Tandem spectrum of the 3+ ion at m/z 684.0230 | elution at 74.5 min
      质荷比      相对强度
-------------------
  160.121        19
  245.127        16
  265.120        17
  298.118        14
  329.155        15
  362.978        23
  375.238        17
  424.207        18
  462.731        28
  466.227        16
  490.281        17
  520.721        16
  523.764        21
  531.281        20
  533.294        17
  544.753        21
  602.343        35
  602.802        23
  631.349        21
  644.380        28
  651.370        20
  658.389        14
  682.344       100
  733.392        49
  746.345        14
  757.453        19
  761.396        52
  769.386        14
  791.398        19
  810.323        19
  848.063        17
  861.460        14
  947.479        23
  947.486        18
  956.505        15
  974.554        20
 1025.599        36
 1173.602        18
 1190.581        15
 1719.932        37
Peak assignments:
602.343,y6
733.392,y7
375.238,b3
761.396,b8
947.486,b10
602.802,b12^2+
Best candidate: KFVGGSGQVSEQIMGLLGDK, fairly high, 90%
Theoretical neutral mass: 2049.0565 Da; Precursor mass error: -4.5 ppm; Share of listed intensity explained: 21%; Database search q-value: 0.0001; Species: Rattus norvegicus

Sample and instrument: In terms of species, the sample is from Rattus norvegicus. The study asks how donor age affects liver graft quality during normothermic ex vivo machine perfusion. Livers from 3- and 12-month-old rats were either perfused for 6 hours at 37 °C or kept in static cold storage as reference (6 per group). Liver tissue and bile after perfusion were analysed by label-free proteomics. Recorded for this sample: strain: Sprague-Dawley; material: liver tissue. enzyme=trypsin. The data come from impact II.